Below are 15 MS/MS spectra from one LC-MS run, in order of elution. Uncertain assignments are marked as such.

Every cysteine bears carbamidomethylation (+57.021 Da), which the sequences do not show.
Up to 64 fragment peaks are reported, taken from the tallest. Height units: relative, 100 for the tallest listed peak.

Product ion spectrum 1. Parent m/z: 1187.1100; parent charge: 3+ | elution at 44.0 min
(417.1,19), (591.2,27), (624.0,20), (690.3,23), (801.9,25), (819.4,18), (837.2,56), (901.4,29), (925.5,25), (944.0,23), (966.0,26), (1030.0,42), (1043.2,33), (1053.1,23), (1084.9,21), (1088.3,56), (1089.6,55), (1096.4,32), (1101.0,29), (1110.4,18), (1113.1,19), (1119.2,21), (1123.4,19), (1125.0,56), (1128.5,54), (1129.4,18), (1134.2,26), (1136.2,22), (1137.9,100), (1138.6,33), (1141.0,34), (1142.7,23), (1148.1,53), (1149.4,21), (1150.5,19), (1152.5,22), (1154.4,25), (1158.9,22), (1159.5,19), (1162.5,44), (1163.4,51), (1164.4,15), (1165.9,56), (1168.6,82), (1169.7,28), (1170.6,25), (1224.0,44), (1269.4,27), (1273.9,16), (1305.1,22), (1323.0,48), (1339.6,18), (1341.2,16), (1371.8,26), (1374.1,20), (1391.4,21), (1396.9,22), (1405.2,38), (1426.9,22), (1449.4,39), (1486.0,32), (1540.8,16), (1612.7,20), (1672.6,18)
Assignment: EGGGDSSASS(ph)PTEEEQEQ(deam)GEM(ox)SACSDEGTAQEGK picked at isotope +1 (moderate, 70%) / EGGGDSSASS(ph)PTEEEQ(deam)EQGEM(ox)SACSDEGTAQEGK picked at isotope +1 (very weak, 10%)
Explained peaks (top candidate):
| m/z | ion |
|---|---|
| 591.2 | y11 2+ |
| 690.3 | y7 |
| 819.4 | y8 |
| 901.4 | y17 2+ |
| 944.0 | b18 2+ |
| 966.0 | y18 2+ |
| 1030.0 | y19 2+ |
| 1110.4 | b21 2+ |
| 1158.9 | y21 2+ |
| 1269.4 | b24 2+ |
| 1273.9 | y23 2+ |
| 1339.6 | y13 |
| 1449.4 | y26 2+ |
| 1540.8 | b30-H2O 2+ |
| 1672.6 | y16 |

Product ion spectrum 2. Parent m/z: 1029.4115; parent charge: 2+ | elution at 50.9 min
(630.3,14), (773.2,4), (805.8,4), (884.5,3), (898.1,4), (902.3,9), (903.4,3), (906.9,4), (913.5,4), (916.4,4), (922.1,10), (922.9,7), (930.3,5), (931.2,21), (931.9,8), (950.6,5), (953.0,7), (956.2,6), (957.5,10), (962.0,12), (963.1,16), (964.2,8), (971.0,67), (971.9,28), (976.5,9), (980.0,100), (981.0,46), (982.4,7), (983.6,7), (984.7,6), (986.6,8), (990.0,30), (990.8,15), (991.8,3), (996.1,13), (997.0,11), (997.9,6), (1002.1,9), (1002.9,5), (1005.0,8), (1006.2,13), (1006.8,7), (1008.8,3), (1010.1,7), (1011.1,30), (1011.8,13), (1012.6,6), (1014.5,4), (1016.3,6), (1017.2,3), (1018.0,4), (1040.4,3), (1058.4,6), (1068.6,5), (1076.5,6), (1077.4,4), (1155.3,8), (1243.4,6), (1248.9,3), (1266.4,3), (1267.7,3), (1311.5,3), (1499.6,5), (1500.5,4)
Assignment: KDS(ph)FSQESSPSS(ph)PSDLAK picked at isotope +1 (weak, 50%) / KDSFS(ph)QESSPSS(ph)PSDLAK picked at isotope +1 (very weak, 15%) / KDS(ph)FSQESSPS(ph)SPSDLAK picked at isotope +1 (very weak, 10%)
Explained peaks (top candidate):
| m/z | ion |
|---|---|
| 630.3 | y6 |
| 773.2 | b6 |
| 902.3 | b7 |
| 903.4 | b7 isotope |
| 971.0 | b8-H2O |
| 971.9 | b8-H2O isotope |
| 980.0 | prec-H3PO4 2+ |
| 1058.4 | b9-H2O |
| 1076.5 | b9 |
| 1077.4 | b9 isotope |
| 1155.3 | y11 or b10-H2O |
| 1243.4 | b11-NH3 |
| 1266.4 | y12-H2O |
| 1499.6 | y14 |
| 1500.5 | y14 isotope |

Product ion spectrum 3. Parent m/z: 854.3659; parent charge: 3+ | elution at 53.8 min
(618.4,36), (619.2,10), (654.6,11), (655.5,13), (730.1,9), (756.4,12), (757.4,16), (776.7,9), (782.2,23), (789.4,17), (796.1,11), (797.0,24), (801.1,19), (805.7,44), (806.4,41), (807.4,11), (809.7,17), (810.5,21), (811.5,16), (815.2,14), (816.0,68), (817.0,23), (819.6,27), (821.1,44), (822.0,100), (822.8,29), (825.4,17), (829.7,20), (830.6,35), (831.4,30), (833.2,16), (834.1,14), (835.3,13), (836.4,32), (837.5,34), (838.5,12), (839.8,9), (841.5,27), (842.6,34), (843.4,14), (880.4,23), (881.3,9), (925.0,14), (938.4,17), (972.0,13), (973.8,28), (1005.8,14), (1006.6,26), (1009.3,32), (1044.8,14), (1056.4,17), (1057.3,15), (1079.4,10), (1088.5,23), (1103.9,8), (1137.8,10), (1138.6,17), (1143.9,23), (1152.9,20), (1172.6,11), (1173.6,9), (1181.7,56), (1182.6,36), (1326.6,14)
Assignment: AQSYTPDHPSELPEEPSS(ph)PQER (moderate, 65%) / AQSYTPDHPSELPEEPS(ph)SPQER (very weak, 15%)
Explained peaks (top candidate):
| m/z | ion |
|---|---|
| 618.4 | y10 2+ |
| 822.0 | prec-H3PO4 3+ |
| 841.5 | b15 2+ |
| 880.4 | y7 |
| 881.3 | y7 isotope |
| 1005.8 | y17 2+ |
| 1009.3 | y8 |
| 1181.7 | y20 2+ |
| 1326.6 | b12 |

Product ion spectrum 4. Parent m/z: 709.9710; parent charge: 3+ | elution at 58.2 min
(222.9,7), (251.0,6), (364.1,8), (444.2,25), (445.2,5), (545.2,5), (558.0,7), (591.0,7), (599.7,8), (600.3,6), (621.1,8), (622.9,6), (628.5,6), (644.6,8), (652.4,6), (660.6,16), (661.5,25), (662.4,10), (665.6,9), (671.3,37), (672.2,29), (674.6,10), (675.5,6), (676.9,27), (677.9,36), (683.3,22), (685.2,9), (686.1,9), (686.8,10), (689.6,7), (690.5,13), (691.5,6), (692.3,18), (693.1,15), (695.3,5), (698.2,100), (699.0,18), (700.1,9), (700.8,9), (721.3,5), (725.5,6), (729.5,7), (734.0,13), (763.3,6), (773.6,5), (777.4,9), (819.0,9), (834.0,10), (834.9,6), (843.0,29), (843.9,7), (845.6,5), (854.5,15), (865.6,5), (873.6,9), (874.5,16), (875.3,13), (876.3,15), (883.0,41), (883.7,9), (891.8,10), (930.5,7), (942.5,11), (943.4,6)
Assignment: unassigned

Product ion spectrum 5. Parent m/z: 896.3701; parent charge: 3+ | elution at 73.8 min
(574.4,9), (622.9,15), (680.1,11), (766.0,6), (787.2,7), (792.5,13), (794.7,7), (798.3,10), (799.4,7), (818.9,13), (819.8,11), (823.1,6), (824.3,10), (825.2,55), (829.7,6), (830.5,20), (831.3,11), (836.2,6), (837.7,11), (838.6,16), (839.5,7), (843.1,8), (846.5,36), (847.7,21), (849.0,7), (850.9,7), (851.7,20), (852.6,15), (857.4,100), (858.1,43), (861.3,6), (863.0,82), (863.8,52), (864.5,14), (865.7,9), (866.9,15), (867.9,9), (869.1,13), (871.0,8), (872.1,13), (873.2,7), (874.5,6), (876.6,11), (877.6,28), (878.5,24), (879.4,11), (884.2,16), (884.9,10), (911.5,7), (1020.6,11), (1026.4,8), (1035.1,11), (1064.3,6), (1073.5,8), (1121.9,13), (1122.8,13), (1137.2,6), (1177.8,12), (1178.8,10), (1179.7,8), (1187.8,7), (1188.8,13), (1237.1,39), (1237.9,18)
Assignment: NVTES(ph)SS(ph)FSGGDNPHVLYSPEFR picked at isotope +1 (very weak, 20%) / NVTES(ph)SSFS(ph)GGDNPHVLYSPEFR picked at isotope +1 (very weak, 15%) / NVTESSS(ph)FS(ph)GGDNPHVLYSPEFR picked at isotope +1 (very weak, 15%) / NVTES(ph)S(ph)SFSGGDNPHVLYSPEFR picked at isotope +1 (very weak, 15%)
Explained peaks (top candidate):
| m/z | ion |
|---|---|
| 574.4 | y9 2+ |
| 622.9 | y10 2+ |
| 680.1 | y11 2+ or b6-H2O |
| 766.0 | y13 2+ |
| 794.7 | y14 2+ |
| 798.3 | y6 |
| 825.2 | y21 3+ |
| 858.1 | y22 3+ |
| 863.0 | prec-H3PO4 3+ |
| 1026.4 | b18 2+ |
| 1121.9 | y19 2+ |
| 1237.1 | y21 2+ |

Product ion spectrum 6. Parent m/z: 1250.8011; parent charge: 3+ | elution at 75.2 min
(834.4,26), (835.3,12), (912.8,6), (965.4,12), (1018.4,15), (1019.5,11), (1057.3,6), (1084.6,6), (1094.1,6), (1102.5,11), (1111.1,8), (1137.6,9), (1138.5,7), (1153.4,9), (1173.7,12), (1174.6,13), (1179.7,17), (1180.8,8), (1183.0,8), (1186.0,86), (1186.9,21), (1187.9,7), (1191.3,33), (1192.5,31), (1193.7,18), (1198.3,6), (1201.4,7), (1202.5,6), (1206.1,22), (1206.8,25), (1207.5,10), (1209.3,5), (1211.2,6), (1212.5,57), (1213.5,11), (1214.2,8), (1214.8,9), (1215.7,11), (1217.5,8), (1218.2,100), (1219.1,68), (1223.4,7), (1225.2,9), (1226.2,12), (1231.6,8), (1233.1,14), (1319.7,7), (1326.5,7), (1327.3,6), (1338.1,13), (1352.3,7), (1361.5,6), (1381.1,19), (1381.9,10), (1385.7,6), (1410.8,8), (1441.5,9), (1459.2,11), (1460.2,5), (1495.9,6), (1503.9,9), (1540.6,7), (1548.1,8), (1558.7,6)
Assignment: GPS(ph)S(ph)QEDESGGLEDS(ph)PDRGACSTPEMPQFESVK (very weak, 35%) / GPS(ph)SQEDES(ph)GGLEDS(ph)PDRGACSTPEMPQFESVK (very weak, 15%) / GPSS(ph)QEDES(ph)GGLEDS(ph)PDRGACSTPEMPQFESVK (very weak, 15%) / GPS(ph)S(ph)QEDES(ph)GGLEDSPDRGACSTPEMPQFESVK (very weak, 5%)
Explained peaks (top candidate):
| m/z | ion |
|---|---|
| 834.4 | y7 |
| 835.3 | y7 isotope |
| 965.4 | y8 |
| 1018.4 | y18 2+ |
| 1057.3 | b20-H3PO4 2+ |
| 1137.6 | b21-H3PO4 2+ |
| 1186.0 | b21 2+ |
| 1191.3 | b11 or y10 |
| 1218.2 | prec-H3PO4 3+ |
| 1231.6 | b23-H3PO4 2+ or y22-H3PO4 2+ |
| 1381.1 | y25 2+ |
| 1459.2 | b26 2+ |

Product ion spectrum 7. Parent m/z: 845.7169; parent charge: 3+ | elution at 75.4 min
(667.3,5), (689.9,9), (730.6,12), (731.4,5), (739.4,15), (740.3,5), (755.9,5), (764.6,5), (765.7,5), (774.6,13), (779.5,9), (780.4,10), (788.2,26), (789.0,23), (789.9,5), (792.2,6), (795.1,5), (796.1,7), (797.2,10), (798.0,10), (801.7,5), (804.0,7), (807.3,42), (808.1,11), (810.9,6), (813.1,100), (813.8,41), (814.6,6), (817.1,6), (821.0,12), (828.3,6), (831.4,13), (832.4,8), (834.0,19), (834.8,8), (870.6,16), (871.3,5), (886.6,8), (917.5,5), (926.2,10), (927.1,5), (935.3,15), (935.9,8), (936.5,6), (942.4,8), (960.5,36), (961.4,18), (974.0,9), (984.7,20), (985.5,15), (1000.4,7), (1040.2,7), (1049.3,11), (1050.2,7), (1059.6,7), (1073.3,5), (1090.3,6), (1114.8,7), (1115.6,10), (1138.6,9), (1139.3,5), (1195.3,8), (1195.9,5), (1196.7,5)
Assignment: GSYMEVEDNRS(ph)QVETEDLILK (very strong, 99%)
Formula: C103H168N27O43PS; Calculated monoisotopic mass: 2534.1248 Da; Precursor error: +1.6 ppm; Source protein: Aquaporin-4 (Aqp4, P55088); Residues whose order the peaks leave open: G1-S2, Y3-M4, D8-N9, R10-Q12, T15-I19
Explained peaks:
| m/z | ion |
|---|---|
| 667.3 | b6 |
| 689.9 | b12-H3PO4 2+ |
| 755.9 | y12 2+ |
| 788.2 | b13 2+ |
| 796.1 | b7 |
| 798.0 | y19 3+ |
| 831.4 | y7 |
| 832.4 | y7 isotope |
| 870.6 | y14 2+ |
| 935.3 | y15 2+ or y16-H3PO4 2+ |
| 942.4 | y8-H2O |
| 960.5 | y8 |
| 961.4 | y8 isotope |
| 984.7 | y16 2+ |
| 1049.3 | y17 2+ |
| 1059.6 | y9 |
| 1138.6 | b19 2+ |
| 1195.3 | b20 2+ |

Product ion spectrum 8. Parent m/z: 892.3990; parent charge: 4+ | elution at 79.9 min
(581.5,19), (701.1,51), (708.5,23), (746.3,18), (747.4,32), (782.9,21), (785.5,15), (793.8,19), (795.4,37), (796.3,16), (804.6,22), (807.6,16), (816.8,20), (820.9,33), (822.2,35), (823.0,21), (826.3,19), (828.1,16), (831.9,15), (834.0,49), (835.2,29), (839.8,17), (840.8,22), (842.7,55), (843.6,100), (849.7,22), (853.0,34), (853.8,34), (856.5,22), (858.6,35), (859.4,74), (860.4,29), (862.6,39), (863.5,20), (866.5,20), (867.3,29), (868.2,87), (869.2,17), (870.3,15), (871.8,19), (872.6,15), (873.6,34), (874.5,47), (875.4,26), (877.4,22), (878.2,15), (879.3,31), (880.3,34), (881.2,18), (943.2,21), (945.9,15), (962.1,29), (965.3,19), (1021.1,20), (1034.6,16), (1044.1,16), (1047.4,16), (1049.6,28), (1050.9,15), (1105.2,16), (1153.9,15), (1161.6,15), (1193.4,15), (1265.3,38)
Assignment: AGNLYDIS(ph)EDNS(ph)LQELDQPAAPVAVSSNASTTK picked at isotope +1 (moderate, 80%)
Explained peaks:
| m/z | ion |
|---|---|
| 581.5 | y12 2+ |
| 701.1 | y15 2+ |
| 708.5 | y7 |
| 747.4 | b7 |
| 795.4 | y8 |
| 796.3 | y8 isotope |
| 822.2 | y17 2+ |
| 877.4 | y9-NH3 |
| 879.3 | y18 2+ |
| 962.1 | b16 2+ |
| 965.3 | y10 |
| 1034.6 | b18-H3PO4 2+ |
| 1153.9 | b21-H3PO4 2+ |
| 1161.6 | y12 |

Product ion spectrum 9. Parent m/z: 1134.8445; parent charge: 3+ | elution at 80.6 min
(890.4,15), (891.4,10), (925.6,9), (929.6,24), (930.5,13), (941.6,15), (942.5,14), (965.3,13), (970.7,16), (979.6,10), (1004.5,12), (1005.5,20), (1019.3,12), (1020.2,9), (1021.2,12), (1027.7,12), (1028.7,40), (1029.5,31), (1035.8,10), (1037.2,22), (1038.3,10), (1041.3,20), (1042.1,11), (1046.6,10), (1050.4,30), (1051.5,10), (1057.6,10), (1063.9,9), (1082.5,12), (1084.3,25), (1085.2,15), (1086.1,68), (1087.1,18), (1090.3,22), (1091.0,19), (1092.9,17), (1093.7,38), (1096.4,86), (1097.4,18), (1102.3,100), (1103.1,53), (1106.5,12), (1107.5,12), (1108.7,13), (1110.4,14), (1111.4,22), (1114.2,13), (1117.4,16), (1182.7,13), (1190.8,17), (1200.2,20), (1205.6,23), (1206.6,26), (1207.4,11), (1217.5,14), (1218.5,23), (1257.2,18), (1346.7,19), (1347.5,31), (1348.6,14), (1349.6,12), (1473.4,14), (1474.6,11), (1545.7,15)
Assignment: RDTSSNDIN(deam)GGVEPTPSTVST(ph)PSPS(ph)ADLLGLR picked at isotope +1 (weak, 45%) / RDTSSN(deam)DINGGVEPTPSTVST(ph)PSPS(ph)ADLLGLR picked at isotope +1 (very weak, 35%)
Explained peaks (top candidate):
| m/z | ion |
|---|---|
| 929.6 | y17 2+ |
| 1004.5 | b9 or y9-NH3 |
| 1028.7 | y19 2+ |
| 1102.3 | prec-H3PO4 3+ |
| 1205.6 | y11 |
| 1217.5 | b12 |
| 1257.2 | y24 2+ |
| 1346.7 | b13 |
| 1473.4 | y13 |
| 1474.6 | y13 isotope |

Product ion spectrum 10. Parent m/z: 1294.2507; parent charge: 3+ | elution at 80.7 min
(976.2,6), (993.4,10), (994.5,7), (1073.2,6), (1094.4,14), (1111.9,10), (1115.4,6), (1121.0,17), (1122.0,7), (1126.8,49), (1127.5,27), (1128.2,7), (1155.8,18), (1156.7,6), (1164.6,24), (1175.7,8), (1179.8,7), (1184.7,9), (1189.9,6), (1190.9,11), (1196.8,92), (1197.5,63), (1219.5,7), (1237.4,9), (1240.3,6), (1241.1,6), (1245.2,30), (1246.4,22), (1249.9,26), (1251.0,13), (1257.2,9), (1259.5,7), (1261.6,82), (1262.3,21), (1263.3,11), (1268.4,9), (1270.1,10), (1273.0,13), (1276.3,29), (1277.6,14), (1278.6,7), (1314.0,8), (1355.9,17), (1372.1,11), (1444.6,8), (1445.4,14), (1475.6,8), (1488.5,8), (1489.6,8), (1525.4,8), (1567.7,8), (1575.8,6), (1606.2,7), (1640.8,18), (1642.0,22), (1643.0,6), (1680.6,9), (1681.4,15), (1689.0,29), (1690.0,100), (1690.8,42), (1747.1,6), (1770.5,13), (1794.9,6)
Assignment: YEPIPFSASM(ox)NESTPTGITDHIAQGPEPNLEES(ph)PK picked at isotope +1 (weak, 45%) / YEPIPFSASM(ox)N(deam)ESTPTGITDHIAQGPEPNLEES(ph)PK (weak, 40%)
Source protein: OCIA domain-containing protein 1 (Ociad1, Q9CRD0)
Explained peaks (top candidate):
| m/z | ion |
|---|---|
| 993.4 | y8 |
| 994.5 | y8 isotope |
| 1094.4 | y30 3+ |
| 1126.8 | y31 3+ |
| 1155.8 | y21 2+ |
| 1196.8 | y33 3+ |
| 1219.5 | y10 |
| 1249.9 | y23 2+ |
| 1259.5 | y11-NH3 |
| 1261.6 | prec-H3PO4 3+ |
| 1314.0 | y24 2+ |
| 1475.6 | y13 |
| 1606.2 | b30 2+ |
| 1640.8 | y30 2+ |

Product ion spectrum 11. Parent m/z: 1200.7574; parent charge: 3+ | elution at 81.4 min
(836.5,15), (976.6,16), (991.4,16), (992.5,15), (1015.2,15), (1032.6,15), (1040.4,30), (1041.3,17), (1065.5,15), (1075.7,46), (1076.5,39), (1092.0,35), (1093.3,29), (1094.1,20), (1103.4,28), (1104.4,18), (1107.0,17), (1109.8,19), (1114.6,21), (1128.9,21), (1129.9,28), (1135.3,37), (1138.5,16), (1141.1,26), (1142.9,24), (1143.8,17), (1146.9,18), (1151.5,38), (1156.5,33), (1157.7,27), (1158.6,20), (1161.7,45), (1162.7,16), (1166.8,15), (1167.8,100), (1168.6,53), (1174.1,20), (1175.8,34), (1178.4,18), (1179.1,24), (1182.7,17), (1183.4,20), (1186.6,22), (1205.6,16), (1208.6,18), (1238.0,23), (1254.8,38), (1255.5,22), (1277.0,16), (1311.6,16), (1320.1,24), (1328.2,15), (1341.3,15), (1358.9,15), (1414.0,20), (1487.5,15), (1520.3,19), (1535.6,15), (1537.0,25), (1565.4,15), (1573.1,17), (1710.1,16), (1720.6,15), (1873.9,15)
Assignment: S(ph)DDTSDEDFVEEAGEEDGGSDGMGGDGS(ph)EFLQR picked at isotope +1 (very weak, 20%) / S(ph)DDTSDEDFVEEAGEEDGGS(ph)DGMGGDGSEFLQR picked at isotope +1 (very weak, 20%) / SDDTS(ph)DEDFVEEAGEEDGGS(ph)DGMGGDGSEFLQR picked at isotope +1 (very weak, 15%) / SDDTS(ph)DEDFVEEAGEEDGGSDGMGGDGS(ph)EFLQR picked at isotope +1 (very weak, 10%)
Explained peaks (top candidate):
| m/z | ion |
|---|---|
| 991.4 | y20-H3PO4 2+ |
| 1040.4 | y20 2+ |
| 1075.7 | y21 2+ |
| 1093.3 | b10-H3PO4 |
| 1167.8 | prec-H3PO4 3+ |
| 1179.1 | b23-H3PO4 2+ |
| 1254.8 | y24 2+ |
| 1328.2 | y25 2+ |
| 1520.3 | b13 |
| 1535.6 | y14 |

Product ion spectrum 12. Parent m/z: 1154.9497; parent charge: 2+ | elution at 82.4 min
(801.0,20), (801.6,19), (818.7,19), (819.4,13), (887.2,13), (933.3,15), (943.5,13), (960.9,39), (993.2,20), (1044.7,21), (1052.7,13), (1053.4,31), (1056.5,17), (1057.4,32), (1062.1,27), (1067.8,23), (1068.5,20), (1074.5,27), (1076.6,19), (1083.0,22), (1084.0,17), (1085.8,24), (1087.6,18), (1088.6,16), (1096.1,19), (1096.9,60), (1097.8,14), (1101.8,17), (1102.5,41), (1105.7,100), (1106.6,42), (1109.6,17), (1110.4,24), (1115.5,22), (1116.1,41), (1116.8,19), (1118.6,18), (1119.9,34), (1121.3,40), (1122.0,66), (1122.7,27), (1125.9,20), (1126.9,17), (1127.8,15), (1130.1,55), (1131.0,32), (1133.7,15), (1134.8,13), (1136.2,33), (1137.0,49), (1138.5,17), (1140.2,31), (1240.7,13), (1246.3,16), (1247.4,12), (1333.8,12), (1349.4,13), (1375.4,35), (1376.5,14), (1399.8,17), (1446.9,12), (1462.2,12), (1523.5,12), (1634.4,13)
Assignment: unidentified

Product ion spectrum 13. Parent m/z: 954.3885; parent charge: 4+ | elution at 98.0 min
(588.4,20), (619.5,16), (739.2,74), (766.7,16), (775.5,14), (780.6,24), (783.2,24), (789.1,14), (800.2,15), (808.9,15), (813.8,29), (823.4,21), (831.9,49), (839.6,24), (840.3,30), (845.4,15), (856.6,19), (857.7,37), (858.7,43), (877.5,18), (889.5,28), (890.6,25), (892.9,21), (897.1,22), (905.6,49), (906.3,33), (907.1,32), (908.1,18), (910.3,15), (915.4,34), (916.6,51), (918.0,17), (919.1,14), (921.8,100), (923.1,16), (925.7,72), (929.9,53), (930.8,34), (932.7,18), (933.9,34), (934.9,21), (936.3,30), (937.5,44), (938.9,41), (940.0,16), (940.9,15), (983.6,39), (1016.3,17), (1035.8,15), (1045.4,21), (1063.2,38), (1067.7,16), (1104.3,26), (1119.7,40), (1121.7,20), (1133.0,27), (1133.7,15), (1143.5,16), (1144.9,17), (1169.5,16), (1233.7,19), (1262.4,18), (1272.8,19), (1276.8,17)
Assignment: AEEEECENDGVGGSLLCSYGT(ph)PPDS(ph)PGNLLSFPR picked at isotope +1 (very weak, 25%) / AEEEECENDGVGGSLLCSYGT(ph)PPDSPGNLLS(ph)FPR picked at isotope +1 (very weak, 10%)
Explained peaks (top candidate):
| m/z | ion |
|---|---|
| 588.4 | b5 |
| 619.5 | y5 |
| 877.5 | b7 |
| 916.6 | b17-H2O 2+ |
| 925.7 | b17 2+ |
| 929.9 | prec-H3PO4 4+ |
| 1063.2 | y18 2+ |
| 1119.7 | y19 2+ |
| 1262.4 | b11 |
| 1276.8 | y23 2+ |

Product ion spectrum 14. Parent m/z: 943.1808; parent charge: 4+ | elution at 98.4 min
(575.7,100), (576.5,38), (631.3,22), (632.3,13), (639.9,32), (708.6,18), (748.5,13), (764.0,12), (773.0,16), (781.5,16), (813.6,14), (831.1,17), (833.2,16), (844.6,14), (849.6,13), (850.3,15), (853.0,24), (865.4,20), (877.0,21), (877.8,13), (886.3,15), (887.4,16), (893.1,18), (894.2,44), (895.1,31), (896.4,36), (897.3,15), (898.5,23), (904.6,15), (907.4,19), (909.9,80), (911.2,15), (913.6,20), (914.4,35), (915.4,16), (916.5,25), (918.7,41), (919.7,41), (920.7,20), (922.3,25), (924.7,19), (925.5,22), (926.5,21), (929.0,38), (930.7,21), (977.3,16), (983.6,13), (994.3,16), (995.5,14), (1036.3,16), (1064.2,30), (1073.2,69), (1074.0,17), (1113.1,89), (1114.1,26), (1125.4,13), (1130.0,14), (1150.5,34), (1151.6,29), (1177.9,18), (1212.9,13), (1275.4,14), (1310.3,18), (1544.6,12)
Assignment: EGSLGDELLPLGYAEPEPQEGAS(ph)AGAPSPTLELAS(ph)R picked at isotope +1 (very weak, 20%) / EGSLGDELLPLGYAEPEPQEGAS(ph)AGAPS(ph)PTLELASR picked at isotope +1 (very weak, 20%) / EGS(ph)LGDELLPLGYAEPEPQEGASAGAPS(ph)PTLELASR picked at isotope +1 (very weak, 10%) / EGS(ph)LGDELLPLGYAEPEPQEGASAGAPSPTLELAS(ph)R picked at isotope +1 (very weak, 10%)
Explained peaks (top candidate):
| m/z | ion |
|---|---|
| 575.7 | y10 2+ |
| 639.9 | y12 2+ |
| 887.4 | y17 2+ |
| 896.4 | b9-H2O |
| 897.3 | b9-H2O isotope |
| 914.4 | b9 |
| 915.4 | b9 isotope |
| 918.7 | prec-H3PO4 4+ |
| 925.5 | b18-H2O 2+ |
| 1064.2 | y21-H3PO4 2+ or y20 2+ |
| 1113.1 | y21 2+ |
| 1150.5 | y10 |
| 1151.6 | y10 isotope |
| 1177.9 | y22 2+ |
| 1310.3 | b26 2+ |
| 1544.6 | b15 |

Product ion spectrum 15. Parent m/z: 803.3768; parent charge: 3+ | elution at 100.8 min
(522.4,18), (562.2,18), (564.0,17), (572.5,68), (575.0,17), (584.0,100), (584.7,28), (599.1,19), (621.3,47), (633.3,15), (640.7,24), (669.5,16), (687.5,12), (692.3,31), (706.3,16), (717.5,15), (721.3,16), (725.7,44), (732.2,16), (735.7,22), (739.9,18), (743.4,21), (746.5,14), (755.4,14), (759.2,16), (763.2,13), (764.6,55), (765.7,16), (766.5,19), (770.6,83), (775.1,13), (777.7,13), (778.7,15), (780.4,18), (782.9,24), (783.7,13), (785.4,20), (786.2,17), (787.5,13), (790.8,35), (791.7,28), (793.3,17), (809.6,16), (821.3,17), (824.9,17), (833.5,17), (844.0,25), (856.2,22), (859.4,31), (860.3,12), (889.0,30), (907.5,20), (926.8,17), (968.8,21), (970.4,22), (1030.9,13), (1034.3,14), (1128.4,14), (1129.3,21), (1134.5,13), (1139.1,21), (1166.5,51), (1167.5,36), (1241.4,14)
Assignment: S(ph)PPYTAFLGNLPYDVTEDSIK picked at isotope +1 (moderate, 80%) / SPPYT(ph)AFLGNLPYDVTEDSIK picked at isotope +1 (very weak, 10%)
Source protein: Eukaryotic translation initiation factor 4B (Eif4b, Q8BGD9)
Explained peaks (top candidate):
| m/z | ion |
|---|---|
| 572.5 | b11-H3PO4 2+ |
| 584.0 | y10 2+ |
| 621.3 | b11 2+ |
| 692.3 | y6 |
| 725.7 | y13 2+ |
| 770.6 | prec-H3PO4 3+ |
| 809.6 | b15-H3PO4 2+ |
| 856.2 | y15 2+ |
| 859.4 | b8-H3PO4 |
| 860.3 | b8-H3PO4 isotope |
| 1030.9 | b18 2+ |
| 1128.4 | b10 |
| 1166.5 | y10 |
| 1167.5 | y10 isotope |
| 1241.4 | b11 |

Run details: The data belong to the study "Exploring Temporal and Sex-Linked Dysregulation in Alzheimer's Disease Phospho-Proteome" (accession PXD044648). Organism(s): Mus musculus. Hippocampus lysed in 2% SDS with protease/phosphatase inhibitors, FASP digestion with LysC/trypsin, C18 desalting, TiO2 phosphopeptide enrichment; 300 ng injected, randomized; NanoAcquity UPLC with Orbitrap Elite LC-MS/MS. Experimental condition: material: hippocampus; time: 9 months of age; extract: TiO2-enriched phosphopeptides. The sample was digested using trypsin. The instrument in this experiment was LTQ Orbitrap Elite; ions were fragmented by CID. Fragment tolerance: 0.5 m/z.